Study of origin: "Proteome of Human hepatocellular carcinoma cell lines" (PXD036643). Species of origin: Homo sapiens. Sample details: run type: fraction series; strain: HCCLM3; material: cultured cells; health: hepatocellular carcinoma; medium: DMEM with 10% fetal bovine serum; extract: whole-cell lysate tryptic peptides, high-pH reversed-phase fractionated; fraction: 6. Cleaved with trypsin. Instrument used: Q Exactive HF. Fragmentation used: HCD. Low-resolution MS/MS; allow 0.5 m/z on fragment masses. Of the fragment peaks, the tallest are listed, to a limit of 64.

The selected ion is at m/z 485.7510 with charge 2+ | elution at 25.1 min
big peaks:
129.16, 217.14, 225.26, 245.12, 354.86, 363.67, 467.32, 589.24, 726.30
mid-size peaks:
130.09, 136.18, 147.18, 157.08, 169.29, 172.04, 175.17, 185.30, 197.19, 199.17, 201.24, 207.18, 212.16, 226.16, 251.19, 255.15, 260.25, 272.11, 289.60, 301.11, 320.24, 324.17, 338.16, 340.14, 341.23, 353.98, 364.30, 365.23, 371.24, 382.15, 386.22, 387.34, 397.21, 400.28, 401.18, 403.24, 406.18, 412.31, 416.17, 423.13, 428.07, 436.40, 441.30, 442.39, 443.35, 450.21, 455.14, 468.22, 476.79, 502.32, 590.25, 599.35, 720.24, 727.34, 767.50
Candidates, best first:
* MIHSVMPR [very high, 99%]
Modified residues: none
Calculated mass: 969.4888 Da
Explained intensity: 37%
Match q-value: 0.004
Species: Homo sapiens
Measured neutral mass: 969.487 Da
Assigned peaks:
157.08	y1-H2O
175.17	y1
217.14	a2
245.12	b2
255.15	y2-NH3
272.11	y2
363.67	y6 2+
382.15	b3
403.24	y3
476.79	p-H2O 2+
502.32	y4
589.24	y5
590.25	y5 isotope
726.30	y6
727.34	y6 isotope